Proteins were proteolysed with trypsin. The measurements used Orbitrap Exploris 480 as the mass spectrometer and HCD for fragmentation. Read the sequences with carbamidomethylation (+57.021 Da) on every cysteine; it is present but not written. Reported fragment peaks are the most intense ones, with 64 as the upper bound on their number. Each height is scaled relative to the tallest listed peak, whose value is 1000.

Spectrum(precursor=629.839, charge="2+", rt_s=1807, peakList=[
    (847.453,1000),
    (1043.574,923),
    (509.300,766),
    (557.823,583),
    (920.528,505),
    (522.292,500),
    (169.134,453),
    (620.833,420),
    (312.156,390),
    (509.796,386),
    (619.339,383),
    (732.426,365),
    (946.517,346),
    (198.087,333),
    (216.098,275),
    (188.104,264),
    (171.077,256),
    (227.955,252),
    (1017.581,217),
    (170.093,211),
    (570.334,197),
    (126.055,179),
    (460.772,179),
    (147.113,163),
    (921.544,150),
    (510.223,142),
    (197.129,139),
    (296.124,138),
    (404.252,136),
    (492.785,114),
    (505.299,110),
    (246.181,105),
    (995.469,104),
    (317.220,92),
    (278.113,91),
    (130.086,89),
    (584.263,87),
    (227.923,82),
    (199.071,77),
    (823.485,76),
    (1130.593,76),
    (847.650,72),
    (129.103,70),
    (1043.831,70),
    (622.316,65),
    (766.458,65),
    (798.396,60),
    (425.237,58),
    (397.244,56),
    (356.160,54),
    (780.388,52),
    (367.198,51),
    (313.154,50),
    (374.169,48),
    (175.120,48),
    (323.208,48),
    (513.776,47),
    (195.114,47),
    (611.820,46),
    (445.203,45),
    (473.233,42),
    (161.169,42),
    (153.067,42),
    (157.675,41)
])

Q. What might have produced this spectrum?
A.
1) QSPVDINTSAVK, 99%

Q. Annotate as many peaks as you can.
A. 129.103 y1-H2O; 130.086 y1-NH3; 147.113 y1; 169.134 PV-CO internal; 188.104 a2; 197.129 PV internal; 198.087 b2-H2O; 199.071 b2-NH3; 216.098 b2; 246.181 y2; 296.124 b3-NH3; 312.156 PVD internal; 313.154 b3; 317.220 y3; 374.169 NTSA internal; 404.252 y4; 505.299 y5; 510.223 b5-NH3; 513.776 y10-NH3^2; 522.292 y10^2; 619.339 y6; 620.833 prec-H2O^2; 622.316 b6-H2O; 732.426 y7; 847.453 y8; 946.517 y9; 1043.574 y10

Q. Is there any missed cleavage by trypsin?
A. None.

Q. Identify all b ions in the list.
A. b2 and b3.